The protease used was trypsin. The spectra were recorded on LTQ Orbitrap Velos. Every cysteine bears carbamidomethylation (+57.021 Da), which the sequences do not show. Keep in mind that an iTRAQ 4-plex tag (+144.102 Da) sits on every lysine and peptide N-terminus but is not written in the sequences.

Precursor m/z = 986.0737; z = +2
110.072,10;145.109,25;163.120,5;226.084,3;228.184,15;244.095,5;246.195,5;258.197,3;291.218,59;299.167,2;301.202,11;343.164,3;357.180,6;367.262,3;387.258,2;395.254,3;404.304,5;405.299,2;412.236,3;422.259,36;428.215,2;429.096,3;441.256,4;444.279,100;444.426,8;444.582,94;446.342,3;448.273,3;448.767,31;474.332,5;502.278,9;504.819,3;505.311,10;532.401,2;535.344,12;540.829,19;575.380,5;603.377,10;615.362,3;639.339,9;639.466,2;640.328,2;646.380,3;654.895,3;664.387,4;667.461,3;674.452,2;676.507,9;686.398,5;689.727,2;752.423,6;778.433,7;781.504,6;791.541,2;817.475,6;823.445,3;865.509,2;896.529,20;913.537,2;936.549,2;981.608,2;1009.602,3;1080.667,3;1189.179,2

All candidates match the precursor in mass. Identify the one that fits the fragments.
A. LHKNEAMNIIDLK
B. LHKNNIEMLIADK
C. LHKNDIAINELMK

C = LHKNDIAINELMK. How many b and y ions does each candidate match? 6 for A, 6 for B and 13 for C.

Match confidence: 0.99
Peak identities: 291.22 -> y1; 422.26 -> y2; 145.11 -> whole tag; 896.53 -> b5; 540.83 -> b7^2+; 535.34 -> y3; 505.31 -> b6^2+; 110.07 -> imm(H); 639.34 -> int. HKND; 502.28 -> int. KND; 778.43 -> y5; 781.50 -> b4; 357.18 -> int. INE; 664.39 -> y4; 615.36 -> int. KNDI; 258.20 -> b1; 1009.60 -> b6; 367.26 -> a2; 343.16 -> int. NDI; 395.25 -> b2; 646.38 -> y4-18; 667.46 -> b3; 1080.67 -> b7; 428.22 -> int. AINE; 639.47 -> a3